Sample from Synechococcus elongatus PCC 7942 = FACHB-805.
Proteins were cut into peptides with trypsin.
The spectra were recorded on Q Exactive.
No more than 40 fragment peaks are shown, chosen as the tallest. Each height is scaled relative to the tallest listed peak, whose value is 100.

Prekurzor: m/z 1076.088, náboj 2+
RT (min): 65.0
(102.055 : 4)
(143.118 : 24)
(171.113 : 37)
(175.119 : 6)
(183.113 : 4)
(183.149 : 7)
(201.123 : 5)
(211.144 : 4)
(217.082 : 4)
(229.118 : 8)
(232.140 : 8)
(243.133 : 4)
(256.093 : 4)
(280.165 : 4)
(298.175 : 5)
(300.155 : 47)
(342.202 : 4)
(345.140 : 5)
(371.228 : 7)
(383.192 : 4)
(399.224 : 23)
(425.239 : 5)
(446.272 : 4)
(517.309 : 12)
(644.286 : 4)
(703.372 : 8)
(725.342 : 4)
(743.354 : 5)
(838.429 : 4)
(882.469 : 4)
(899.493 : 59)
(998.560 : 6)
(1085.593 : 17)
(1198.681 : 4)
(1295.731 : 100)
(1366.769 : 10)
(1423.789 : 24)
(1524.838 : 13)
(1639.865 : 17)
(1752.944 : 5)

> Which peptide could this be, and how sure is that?
GLEVIDTGAPISVPVGEATLGR
Est. probability: 99%

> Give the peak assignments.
{"y(1)": 175.119, "y(2)": 232.140, "y(4)": 446.272, "y(5)": 517.309, "y(7)": 703.372, "y(9)": 899.493, "y(10)": 998.560, "y(11)": 1085.593, "y(12)": 1198.681, "y(13)": 1295.731, "y(14)": 1366.769, "y(15)": 1423.789, "y(16)": 1524.838, "y(17)": 1639.865, "y(18)": 1752.944, "b(2)": 171.113, "b(3)": 300.155, "b(4)": 399.224, "y(9)-17": 882.469, "b(9)-18": 838.429, "a(2)": 143.118, "a(4)": 371.228, "int. IS-18": 183.113, "int. PI-28": 183.149, "int. IS": 201.123, "int. PI": 211.144, "int. DT": 217.082, "int. EV": 229.118, "int. LE": 243.133, "int. PIS-18": 280.165, "int. PIS": 298.175, "int. LEV": 342.202, "int. DTGA": 345.140, "int. PVGE": 383.192, "E immonium": 102.055}

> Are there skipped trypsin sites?
None were missed.

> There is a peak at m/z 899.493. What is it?
It is y(9) at m/z 899.493: the last 9 residues (PVGEATLGR), charge 1+.